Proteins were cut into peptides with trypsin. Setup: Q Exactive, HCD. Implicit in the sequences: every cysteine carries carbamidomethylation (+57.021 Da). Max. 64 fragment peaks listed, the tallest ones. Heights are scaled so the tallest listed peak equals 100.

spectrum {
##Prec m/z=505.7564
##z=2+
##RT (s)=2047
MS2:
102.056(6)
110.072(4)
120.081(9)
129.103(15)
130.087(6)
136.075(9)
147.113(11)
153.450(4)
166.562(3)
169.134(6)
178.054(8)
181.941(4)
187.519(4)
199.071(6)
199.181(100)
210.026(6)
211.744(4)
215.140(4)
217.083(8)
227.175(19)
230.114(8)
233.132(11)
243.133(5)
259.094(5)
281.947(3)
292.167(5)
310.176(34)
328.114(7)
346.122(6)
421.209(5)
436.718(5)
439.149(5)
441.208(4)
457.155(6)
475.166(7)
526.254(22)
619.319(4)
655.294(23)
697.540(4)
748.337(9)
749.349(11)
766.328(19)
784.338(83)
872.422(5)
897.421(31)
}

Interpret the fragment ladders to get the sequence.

A neutral mass of 1009.498 Da follows from the precursor at m/z 505.7564 with charge 2+.

y series from the C-terminal end, starting value H2O + H+ (19.018):
y1 147.113: +128.095 = K
y2 310.176: +163.063 = Y
y4 526.254: +216.078 = a gap that could be D + T, or E + S
y5 655.294: +129.040 = E
y6 784.338: +129.044 = E
y7 897.421: +113.083 = L/I
From: last y ion; to: whole peptide (MH+); difference: 113.08 = L/I

Sequence with mass gaps: LLEE[216.078 Da]YK. Mass does not tell L from I, so L stands for either.

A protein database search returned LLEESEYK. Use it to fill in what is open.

Gap 216.078 -> SE (216.075)
Total: 1009.497 Da calculated, 1009.498 Da from the precursor.

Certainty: 99%
Fragment annotation: {"102.056": "immonium E", "129.103": "y1-H2O", "130.087": "y1-NH3", "136.075": "immonium Y", "147.113": "y1", "199.071": "internal ES-H2O", "199.181": "a2", "215.140": "internal LE-CO", "217.083": "internal ES", "227.175": "b2", "243.133": "internal LE", "259.094": "internal EE", "292.167": "y2-H2O", "310.176": "y2", "421.209": "y3-H2O", "475.166": "internal EESE", "526.254": "y4", "655.294": "y5", "766.328": "y6-H2O", "784.338": "y6", "897.421": "y7"}